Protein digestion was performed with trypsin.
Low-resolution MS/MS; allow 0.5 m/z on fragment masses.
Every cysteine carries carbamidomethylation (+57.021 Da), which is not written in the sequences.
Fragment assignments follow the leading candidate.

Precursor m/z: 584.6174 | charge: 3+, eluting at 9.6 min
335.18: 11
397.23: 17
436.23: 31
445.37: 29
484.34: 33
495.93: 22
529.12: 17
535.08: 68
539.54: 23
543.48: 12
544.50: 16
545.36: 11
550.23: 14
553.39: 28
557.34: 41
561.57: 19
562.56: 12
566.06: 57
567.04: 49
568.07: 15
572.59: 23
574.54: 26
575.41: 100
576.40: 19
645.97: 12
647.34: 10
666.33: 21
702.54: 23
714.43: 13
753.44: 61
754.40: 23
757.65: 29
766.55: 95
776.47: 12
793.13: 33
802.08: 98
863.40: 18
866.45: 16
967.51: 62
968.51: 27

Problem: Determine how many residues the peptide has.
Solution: It has 16 residues.

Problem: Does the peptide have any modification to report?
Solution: No modification to report.

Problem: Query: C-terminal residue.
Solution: Methionine, i.e. M.

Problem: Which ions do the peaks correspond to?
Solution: b(4) (436.23); b(8)^2 (445.37); b(9)^2 (495.93); b(10)-H2O^2 or y(10)-H2O^2 (544.50); b(5) (550.23); b(10)^2 (553.39); b(12)^2 (645.97); y(6) or b(6) (647.34); b(13)^2 (702.54); b(14)^2 (766.55); b(7) (776.47); b(15)-H2O^2 (793.13); b(15)^2 (802.08); y(8) (863.40)

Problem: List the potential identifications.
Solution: IHNANPELTDGQIQAM
Reliability: firm